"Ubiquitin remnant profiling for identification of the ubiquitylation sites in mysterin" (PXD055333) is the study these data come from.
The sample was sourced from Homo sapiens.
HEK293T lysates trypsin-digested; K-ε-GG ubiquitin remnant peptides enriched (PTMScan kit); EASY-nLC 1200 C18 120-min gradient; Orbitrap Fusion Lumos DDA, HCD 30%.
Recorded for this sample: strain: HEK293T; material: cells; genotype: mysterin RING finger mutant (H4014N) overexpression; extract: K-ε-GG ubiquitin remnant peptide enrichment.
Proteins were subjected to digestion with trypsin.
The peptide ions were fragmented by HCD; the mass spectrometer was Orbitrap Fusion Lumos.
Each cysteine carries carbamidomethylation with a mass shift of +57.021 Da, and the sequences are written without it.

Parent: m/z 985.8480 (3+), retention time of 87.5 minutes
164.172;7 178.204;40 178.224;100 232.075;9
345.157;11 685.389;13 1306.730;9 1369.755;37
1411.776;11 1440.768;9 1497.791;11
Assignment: ACLWGTGCVAGVLLQPSGAK(+114.04)ASIAQAVR (60%); or something unlisted (40%)
Observed mass: 2954.522 Da
Explained peaks: 1369.76 y13, 685.39 y13^2, 1497.79 y14, 232.08 b2, 345.16 b3